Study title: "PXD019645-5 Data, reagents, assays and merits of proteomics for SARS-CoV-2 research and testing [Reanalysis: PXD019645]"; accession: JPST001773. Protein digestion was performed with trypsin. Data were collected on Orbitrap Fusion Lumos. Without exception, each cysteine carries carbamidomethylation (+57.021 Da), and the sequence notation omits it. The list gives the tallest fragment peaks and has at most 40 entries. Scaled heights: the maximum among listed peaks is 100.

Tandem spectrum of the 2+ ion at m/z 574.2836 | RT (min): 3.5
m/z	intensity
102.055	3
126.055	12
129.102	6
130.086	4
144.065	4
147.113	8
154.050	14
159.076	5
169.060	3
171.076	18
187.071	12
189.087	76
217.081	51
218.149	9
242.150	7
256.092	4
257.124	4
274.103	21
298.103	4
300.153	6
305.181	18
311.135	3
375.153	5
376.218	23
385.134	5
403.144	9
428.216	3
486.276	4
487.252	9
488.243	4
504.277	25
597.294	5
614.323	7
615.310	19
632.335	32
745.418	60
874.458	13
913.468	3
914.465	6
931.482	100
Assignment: SEGELQQASAK, very strong
PTMs: none; Formula: C46H78N14O20; Theoretical neutral mass: 1146.5517 Da; Precursor mass error: +0.8 ppm; Matched intensity: 88%; Bonds covered: 9 of 10; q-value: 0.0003; Measured neutral mass: 1146.553 Da
Ions assigned: 102.055: immonium E; 129.102: y1-H2O; 130.086: y1-NH3; 147.113: y1; 159.076: int. AS; 169.060: int. EG-H2O; 187.071: int. EG; 189.087: a2; 217.081: b2; 218.149: y2; 242.150: int. LQ; 256.092: b3-H2O; 257.124: int. QQ; 274.103: b3; 300.153: int. GEL; 305.181: y3; 375.153: a4; 376.218: y4; 385.134: b4-H2O; 403.144: b4; 428.216: int. GELQ; 487.252: y5-NH3; 504.277: y5; 614.323: y6-H2O; 615.310: y6-NH3; 632.335: y6; 745.418: y7; 874.458: y8; 913.468: y9-H2O; 931.482: y9